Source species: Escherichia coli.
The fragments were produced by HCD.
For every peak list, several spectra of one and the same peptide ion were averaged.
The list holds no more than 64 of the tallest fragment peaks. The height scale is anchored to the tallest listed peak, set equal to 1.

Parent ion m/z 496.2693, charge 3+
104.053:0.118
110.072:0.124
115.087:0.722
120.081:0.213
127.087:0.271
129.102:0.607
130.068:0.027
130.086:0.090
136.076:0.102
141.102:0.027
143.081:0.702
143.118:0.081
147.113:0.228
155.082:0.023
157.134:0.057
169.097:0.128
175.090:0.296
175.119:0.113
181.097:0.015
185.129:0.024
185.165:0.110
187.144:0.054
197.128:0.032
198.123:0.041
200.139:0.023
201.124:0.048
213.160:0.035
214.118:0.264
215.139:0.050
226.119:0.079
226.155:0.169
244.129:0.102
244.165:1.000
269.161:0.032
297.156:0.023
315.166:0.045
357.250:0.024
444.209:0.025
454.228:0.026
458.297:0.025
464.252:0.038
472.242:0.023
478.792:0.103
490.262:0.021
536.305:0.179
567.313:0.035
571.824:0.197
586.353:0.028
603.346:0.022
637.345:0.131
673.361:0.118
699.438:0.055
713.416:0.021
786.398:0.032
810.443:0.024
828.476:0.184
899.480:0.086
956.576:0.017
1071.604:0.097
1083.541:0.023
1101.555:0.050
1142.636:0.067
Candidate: AAAMAN[+0.9840]KELQTIPK, very strong, 99%
Modifications: deamidation on N6
Intensity explained: 69%
Bond coverage: 12 of 13
From protein: Aspartate ammonia-lyase (aspA, P0AC38)
Location: 57-70
Peak annotations: imm. M at 104.053, a2 at 115.087, y1-18 at 129.102, y1-17 at 130.086, b2 at 143.081, y1 at 147.113, int TI-28 at 187.144, int TI-18 at 197.128, b3 at 214.118, int TI at 215.139, y2-18 at 226.155, int N[+0.9840]K at 244.129, y2 at 244.165, int AN[+0.9840]K at 315.166, y3 at 357.250, int AN[+0.9840]KE at 444.209, y4 at 458.297, int ELQT at 472.242, y8^2 at 478.792, parent-18^3 at 490.262, y9^2 at 536.305, y10^2 at 571.824, y5 at 586.353, y11^2 at 637.345, y6 at 699.438, y7 at 828.476, y8 at 956.576, y9 at 1071.604, y10 at 1142.636